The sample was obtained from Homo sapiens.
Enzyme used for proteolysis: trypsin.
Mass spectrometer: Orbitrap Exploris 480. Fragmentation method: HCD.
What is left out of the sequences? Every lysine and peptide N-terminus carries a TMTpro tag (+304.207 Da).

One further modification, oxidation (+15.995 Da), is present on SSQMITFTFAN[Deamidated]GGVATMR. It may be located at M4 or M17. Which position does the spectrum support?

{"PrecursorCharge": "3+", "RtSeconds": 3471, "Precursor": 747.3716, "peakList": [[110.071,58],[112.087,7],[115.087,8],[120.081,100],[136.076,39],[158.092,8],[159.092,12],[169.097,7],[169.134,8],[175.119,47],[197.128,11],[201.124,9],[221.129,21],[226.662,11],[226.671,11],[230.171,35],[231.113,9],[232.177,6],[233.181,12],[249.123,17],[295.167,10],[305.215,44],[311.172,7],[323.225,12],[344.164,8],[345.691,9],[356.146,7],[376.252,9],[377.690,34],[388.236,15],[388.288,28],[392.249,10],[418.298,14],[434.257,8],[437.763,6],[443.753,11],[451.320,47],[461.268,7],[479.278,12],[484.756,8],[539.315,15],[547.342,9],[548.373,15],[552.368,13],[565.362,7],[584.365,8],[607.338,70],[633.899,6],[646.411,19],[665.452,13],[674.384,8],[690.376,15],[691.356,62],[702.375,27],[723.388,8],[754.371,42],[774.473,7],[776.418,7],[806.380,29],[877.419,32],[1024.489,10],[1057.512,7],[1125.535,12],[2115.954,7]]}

It is on M4, making the peptide SSQM[Oxidation]ITFTFAN[Deamidated]GGVATMR. Supporting ion data: y7 at 691.356, b4 at 754.371 and y9 at 877.419. Fit: M4, not M17.

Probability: 99%
Assigned peaks: [(120.081, "immonium F"), (607.338, "b3"), (691.356, "y7"), (175.119, "y1"), (305.215, "intact tag"), (754.371, "b4"), (877.419, "y9"), (806.380, "y8"), (690.376, "b4-64"), (479.278, "b2"), (1125.535, "y11"), (1024.489, "y10"), (392.249, "b1"), (231.113, "y4-17^2+"), (158.092, "y1-17"), (112.087, "immonium R-17"), (461.268, "b2-18")]